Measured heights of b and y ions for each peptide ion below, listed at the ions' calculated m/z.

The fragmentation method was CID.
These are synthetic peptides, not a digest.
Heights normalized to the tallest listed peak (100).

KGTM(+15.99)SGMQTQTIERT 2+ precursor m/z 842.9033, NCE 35
276.167 14 y2
405.209 31 y3
419.183 3 b8++
434.207 7 b4
488.757 3 y8++
518.293 34 y4
521.239 7 b5
554.277 7 y9++
578.260 7 b6
619.341 45 y5
626.304 45 y11++
699.821 10 y12++
705.324 38 b13++
709.301 34 b7
747.400 66 y6
750.345 14 y13++
778.856 55 y14++
783.374 100 b14++
848.447 31 y7
938.407 14 b9
976.506 38 y8
1066.466 10 b10
1107.546 17 y9
1164.568 48 y10
1167.513 7 b11
1251.600 45 y11
1280.597 10 b12
1409.640 21 b13
1499.683 7 y13
1556.704 28 y14

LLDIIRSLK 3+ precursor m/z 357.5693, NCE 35
147.113 4 y1
227.175 14 b2
260.197 1 y2
342.202 2 b3
365.253 3 y6++
422.766 100 y7++
479.308 37 y8++

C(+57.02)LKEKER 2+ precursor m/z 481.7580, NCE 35
175.119 28 y1
274.122 20 b2
304.162 12 y2
345.201 28 y5++
394.702 4 b6++
402.217 28 b3
432.257 60 y3
531.260 16 b4
561.299 72 y4
659.354 8 b5
689.394 100 y5
788.397 20 b6